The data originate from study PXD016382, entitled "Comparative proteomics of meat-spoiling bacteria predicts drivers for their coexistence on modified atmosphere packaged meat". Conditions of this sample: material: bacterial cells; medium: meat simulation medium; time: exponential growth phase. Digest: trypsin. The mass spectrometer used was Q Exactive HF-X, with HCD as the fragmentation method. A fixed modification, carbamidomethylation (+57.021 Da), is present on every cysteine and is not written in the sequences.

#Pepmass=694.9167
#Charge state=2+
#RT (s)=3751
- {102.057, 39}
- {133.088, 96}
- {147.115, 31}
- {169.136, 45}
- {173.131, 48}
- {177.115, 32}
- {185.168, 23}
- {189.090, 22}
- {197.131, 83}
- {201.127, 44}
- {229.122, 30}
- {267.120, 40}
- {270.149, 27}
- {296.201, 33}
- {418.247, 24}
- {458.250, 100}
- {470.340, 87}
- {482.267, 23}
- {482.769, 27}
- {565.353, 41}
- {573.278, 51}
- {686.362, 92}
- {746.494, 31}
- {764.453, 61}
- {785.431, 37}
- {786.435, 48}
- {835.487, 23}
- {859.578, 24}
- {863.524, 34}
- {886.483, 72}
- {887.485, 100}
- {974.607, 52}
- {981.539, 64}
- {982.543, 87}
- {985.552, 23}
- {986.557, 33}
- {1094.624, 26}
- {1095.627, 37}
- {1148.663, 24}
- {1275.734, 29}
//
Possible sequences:
1) IN[+0.9840]SVDLYLPILK (very high)
Modified residues: deamidation on N2
Chemical formula: C66H109N13O19
Error: +16.2 ppm
Intensity explained: 18%
Bond coverage: 7 of 11
Observed mass: 1387.819 Da
Assignments:
147.115: y1
201.127: a2
229.122: b2
470.340: y4
746.494: y6
859.578: y7
974.607: y8
1275.734: y11